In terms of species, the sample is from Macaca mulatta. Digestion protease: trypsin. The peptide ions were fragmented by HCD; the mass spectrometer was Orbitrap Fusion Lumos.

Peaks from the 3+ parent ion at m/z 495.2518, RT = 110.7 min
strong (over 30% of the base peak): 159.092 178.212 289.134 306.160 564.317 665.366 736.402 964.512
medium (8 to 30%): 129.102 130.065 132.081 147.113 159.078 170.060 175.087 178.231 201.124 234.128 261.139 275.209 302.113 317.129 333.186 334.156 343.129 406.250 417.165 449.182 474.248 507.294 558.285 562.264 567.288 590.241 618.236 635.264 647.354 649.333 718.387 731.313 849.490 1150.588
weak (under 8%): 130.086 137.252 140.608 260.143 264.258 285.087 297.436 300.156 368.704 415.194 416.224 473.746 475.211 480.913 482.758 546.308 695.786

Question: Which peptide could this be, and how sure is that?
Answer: WFWDLATGTMKK, high, 99%

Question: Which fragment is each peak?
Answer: 147.113 -> y1, 275.209 -> y2, 406.250 -> y3, 507.294 -> y4, 564.317 -> y5, 665.366 -> y6, 333.186 -> y6²⁺, 736.402 -> y7, 368.704 -> y7²⁺, 849.490 -> y8, 964.512 -> y9, 482.758 -> y9²⁺, 1150.588 -> y10, 649.333 -> y11²⁺, 334.156 -> b2, 635.264 -> b4, 129.102 -> y1-H2O, 130.086 -> y1-NH3, 546.308 -> y5-H2O, 647.354 -> y6-H2O, 718.387 -> y7-H2O, 474.248 -> y9-NH3²⁺, 567.288 -> y10-NH3²⁺, 306.160 -> a2, 159.078 -> TG internal, 260.143 -> MK internal, 300.156 -> DLA internal, 302.113 -> WD internal, 449.182 -> FWD internal, 562.264 -> FWDL internal, 159.092 -> imm(W)

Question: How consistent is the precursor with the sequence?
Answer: Calculated m/z: 495.2516; error: +0.4 ppm.